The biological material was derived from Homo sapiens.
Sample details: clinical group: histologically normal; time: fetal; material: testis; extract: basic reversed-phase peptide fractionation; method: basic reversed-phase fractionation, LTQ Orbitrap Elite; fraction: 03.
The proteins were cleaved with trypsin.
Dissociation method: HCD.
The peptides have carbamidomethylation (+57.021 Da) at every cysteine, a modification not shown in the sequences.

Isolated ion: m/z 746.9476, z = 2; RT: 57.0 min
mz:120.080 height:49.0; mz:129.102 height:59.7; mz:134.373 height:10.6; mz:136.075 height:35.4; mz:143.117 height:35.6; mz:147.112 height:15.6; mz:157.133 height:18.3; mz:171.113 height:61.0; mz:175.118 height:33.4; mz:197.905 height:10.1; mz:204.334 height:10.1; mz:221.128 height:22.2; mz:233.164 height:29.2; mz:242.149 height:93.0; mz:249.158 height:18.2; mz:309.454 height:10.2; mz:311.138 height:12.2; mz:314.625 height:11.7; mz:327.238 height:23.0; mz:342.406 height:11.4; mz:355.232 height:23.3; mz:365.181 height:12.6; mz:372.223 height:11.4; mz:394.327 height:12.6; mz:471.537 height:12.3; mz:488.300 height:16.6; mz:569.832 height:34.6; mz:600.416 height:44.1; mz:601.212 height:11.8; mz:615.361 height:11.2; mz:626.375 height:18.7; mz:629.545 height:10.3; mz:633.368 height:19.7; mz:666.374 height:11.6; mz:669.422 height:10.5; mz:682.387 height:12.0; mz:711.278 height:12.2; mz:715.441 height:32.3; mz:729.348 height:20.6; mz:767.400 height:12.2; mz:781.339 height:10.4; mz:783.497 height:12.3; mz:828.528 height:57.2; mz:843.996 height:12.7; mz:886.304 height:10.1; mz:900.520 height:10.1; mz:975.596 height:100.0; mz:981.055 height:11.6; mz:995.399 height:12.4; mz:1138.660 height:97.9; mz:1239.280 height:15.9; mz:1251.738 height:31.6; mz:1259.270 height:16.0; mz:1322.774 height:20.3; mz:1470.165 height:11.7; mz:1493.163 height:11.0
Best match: AVALYFIDKLALR
Probability: 99%
Other contenders: none found
Modified residues: none
Matched intensity: 60%
Bond coverage: 8 of 12
Stretches of unproven order: A1-V2, K9-L12
Fragment annotation:
- 975.596: y8
- 1138.660: y9
- 242.149: b3
- 171.113: b2
- 828.528: y7
- 120.080: imm F
- 600.416: y5
- 143.117: a2
- 136.075: imm Y
- 569.832: y9 2+
- 175.118: y1
- 715.441: y6
- 1251.738: y10
- 355.232: b4
- 327.238: a4
- 1322.774: y11
- 626.375: y10 2+
- 488.300: y8 2+
- 311.138: int. YF